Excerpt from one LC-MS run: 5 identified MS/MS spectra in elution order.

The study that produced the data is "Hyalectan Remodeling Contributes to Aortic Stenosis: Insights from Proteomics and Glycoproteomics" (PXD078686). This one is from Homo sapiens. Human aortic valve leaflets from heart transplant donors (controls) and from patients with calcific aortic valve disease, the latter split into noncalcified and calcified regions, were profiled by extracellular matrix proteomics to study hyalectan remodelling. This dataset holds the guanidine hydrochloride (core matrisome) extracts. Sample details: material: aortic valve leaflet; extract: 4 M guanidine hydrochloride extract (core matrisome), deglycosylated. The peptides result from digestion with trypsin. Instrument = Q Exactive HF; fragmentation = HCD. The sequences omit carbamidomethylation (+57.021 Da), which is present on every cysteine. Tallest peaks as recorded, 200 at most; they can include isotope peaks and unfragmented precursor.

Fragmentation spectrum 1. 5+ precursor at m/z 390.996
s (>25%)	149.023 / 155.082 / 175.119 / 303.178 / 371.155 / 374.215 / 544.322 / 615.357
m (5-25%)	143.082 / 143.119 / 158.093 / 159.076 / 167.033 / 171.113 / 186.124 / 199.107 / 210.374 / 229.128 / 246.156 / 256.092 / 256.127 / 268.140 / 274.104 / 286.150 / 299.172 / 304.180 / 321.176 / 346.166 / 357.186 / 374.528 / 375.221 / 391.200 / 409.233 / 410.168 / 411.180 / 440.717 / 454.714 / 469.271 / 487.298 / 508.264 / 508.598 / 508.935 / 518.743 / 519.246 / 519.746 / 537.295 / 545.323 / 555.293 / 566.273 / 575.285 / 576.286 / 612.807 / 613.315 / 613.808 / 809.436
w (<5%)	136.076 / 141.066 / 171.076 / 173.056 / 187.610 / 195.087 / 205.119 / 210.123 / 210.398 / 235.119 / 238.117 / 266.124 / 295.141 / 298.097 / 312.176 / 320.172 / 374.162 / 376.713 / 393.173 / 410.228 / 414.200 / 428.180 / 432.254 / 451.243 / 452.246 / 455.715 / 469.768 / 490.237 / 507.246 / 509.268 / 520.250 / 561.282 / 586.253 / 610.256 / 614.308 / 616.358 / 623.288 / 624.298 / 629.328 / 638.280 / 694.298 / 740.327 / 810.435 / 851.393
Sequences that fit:
#1 VGSAQPSPPDDLDAGGLAQR (85%)
Matched intensity: 36% | Protein: EH domain-binding protein 1-like protein 1 (EHBP1L1, Q8N3D4) | Organism: Homo sapiens | Residues the ladder does not order: V1-D10, D11-G15
Peak identities: 158.09 is y1-NH3, 175.12 is y1, 187.61 is y3++, 286.15 is y2-NH3, 299.17 is int. AGGL, 303.18 is y2, 304.18 is y2 M+1, 357.19 is y3-NH3, 374.22 is y3, 375.22 is y3 M+1, 487.30 is y4, 508.26 is y10++, 544.32 is y5, 545.32 is y5 M+1

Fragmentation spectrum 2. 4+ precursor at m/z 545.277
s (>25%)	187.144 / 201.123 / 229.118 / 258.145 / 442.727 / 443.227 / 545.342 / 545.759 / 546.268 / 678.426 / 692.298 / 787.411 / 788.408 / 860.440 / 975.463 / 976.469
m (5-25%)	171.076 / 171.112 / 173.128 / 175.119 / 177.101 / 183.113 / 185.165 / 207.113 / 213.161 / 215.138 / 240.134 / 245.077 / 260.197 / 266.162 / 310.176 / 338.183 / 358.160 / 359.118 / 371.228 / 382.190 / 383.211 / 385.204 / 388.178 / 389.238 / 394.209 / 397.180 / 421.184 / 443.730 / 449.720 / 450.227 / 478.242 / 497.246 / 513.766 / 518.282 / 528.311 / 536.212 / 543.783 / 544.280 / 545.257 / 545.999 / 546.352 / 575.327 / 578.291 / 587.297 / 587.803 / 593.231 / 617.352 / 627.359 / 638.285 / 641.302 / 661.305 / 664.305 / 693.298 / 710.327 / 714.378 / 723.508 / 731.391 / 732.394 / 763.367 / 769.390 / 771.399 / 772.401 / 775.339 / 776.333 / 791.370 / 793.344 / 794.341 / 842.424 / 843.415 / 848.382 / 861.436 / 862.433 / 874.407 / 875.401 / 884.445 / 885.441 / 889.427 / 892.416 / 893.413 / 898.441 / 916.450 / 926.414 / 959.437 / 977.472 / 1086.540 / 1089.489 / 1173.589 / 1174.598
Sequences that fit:
#1 VPGHEDGVTISGLEPDHKYK (90%)
Matched intensity: 29% | Protein: Tenascin-X (TNXB, P22105) | Organism: Homo sapiens | Residues the ladder does not order: V1-G7, S11-L13, P15-D16, H17-K18, Y19-K20
Peak identities: 240.13 is int. GVT-H2O, 258.15 is int. GVT, 310.18 is y2, 371.23 is int. GVTI, 385.20 is y6-H2O++, 394.21 is y6++, 421.18 is int. PGHE, 449.72 is y7-H2O++, 478.24 is int. PDHK, 536.21 is int. PGHED, 575.33 is y4, 578.29 is y10-H2O++, 587.30 is y10++, 587.80 is y10++ M+1, 593.23 is int. PGHEDG, 641.30 is int. PDHKY, 664.31 is a7, 692.30 is b7, 693.30 is b7 M+1, 763.37 is a8, 769.39 is y6-H2O, 787.41 is y6, 788.41 is y6 M+1, 791.37 is b8, 874.41 is b9-H2O, 892.42 is b9, 893.41 is b9 M+1, 898.44 is y7-H2O, 916.45 is y7, 1173.59 is y10, 1174.60 is y10 M+1

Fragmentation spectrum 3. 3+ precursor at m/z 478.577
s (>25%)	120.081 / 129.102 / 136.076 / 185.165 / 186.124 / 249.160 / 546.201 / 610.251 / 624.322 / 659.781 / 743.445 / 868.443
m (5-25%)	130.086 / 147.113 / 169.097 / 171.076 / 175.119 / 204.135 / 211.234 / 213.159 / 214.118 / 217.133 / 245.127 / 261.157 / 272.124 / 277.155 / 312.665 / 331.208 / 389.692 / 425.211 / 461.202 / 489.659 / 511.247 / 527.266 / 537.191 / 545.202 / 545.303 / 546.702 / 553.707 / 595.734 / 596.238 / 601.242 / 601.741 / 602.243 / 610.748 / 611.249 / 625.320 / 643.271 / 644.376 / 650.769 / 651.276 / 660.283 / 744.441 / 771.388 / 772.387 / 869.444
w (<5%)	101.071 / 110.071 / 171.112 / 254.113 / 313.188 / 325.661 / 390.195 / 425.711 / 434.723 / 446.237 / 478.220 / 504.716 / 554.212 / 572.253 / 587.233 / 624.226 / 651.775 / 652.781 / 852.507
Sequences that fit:
#1 YLSTTPFPSQHR (99%)
Matched intensity: 36% | Protein: Versican core protein (VCAN, P13611) | Organism: Homo sapiens | Residues the ladder does not order: Y1-L2, S3-T5, S9-H11
Peak identities: 101.07 is immonium Q, 110.07 is immonium H, 120.08 is immonium F, 136.08 is immonium Y, 175.12 is y1, 249.16 is a2, 277.16 is b2, 312.67 is y5++, 434.72 is y7++, 527.27 is y4, 624.32 is y5, 625.32 is y5 M+1, 771.39 is y6, 772.39 is y6 M+1, 868.44 is y7, 869.44 is y7 M+1

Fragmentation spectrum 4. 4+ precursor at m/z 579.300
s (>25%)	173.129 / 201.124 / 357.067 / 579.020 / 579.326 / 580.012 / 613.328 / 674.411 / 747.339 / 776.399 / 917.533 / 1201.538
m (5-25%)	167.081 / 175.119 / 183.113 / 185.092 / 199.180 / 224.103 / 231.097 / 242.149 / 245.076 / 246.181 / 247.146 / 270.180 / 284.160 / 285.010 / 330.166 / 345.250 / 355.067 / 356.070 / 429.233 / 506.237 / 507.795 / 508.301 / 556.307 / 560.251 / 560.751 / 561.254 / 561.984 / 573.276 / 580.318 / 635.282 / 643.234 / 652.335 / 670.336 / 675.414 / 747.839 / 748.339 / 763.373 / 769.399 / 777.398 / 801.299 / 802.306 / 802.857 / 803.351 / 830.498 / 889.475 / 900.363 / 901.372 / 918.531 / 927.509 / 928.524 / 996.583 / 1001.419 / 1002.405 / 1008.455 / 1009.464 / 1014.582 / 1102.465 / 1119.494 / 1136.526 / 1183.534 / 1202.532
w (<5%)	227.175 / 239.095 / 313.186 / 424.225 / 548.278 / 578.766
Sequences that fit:
#1 VTTVASHTSDSDVPSGVTEVVVK (90%)
Matched intensity: 31% | Protein: Clusterin (CLU, P10909) | Organism: Homo sapiens | Residues the ladder does not order: V1-T2, T3-D12, G16-V17, T18-V20, V22-K23
Peak identities: 173.13 is y3++, 183.11 is b2-H2O, 201.12 is b2, 246.18 is y2, 284.16 is b3-H2O, 330.17 is int. VTE, 345.25 is y3, 429.23 is int. VTEV, 507.80 is y10++, 508.30 is y10++ M+1, 674.41 is y6, 675.41 is y6 M+1, 830.50 is y8, 917.53 is y9, 918.53 is y9 M+1, 996.58 is y10-H2O, 1014.58 is y10, 1183.53 is b12-H2O, 1201.54 is b12, 1202.53 is b12 M+1

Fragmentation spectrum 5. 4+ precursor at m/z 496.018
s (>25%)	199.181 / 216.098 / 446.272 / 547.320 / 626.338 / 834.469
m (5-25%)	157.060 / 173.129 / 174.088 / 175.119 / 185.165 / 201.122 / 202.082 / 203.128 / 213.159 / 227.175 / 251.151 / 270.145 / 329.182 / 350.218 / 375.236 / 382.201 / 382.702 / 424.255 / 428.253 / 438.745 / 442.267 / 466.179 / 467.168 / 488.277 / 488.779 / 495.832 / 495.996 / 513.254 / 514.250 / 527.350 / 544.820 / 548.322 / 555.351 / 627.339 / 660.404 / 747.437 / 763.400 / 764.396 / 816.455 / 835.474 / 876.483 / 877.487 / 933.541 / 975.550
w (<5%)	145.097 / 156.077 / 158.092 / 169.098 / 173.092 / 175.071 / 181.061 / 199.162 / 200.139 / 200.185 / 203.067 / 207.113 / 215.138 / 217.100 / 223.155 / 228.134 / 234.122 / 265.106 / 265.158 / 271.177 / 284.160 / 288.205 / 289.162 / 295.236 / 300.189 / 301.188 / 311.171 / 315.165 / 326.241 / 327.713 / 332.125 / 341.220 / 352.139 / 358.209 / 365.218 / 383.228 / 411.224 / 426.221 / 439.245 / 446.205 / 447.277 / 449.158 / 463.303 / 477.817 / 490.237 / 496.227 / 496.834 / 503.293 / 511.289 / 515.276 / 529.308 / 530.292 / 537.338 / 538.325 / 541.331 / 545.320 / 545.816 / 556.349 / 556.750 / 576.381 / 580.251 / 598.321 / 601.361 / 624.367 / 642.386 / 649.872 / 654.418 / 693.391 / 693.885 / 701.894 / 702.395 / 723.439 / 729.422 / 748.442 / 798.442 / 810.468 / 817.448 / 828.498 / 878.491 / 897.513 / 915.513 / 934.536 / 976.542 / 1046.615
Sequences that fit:
#1 EMSNLHLVTQVQAELLR (90%)
Matched intensity: 6% | Protein: 5-azacytidine-induced protein 2 (AZI2, Q9H6S1) | Organism: Homo sapiens | Residues the ladder does not order: E1-V8, A13-L15
Peak identities: 158.09 is y1-NH3, 175.12 is y1, 271.18 is y2-NH3, 288.21 is y2, 301.19 is y5++, 365.22 is y6++, 513.25 is b9++, 529.31 is y9++, 601.36 is y5, 729.42 is y6, 810.47 is y7-H2O, 828.50 is y7
Another precursor seems to contribute: LISQIVSSITASLR/3 at m/z 496.63, with 227.18 is b2, 375.24 is y3, 442.27 is b4, 446.27 is y4, 547.32 is y5, 555.35 is b5, 654.42 is b6, 660.40 is y6, 747.44 is y7, 834.47 is y8, 933.54 is y9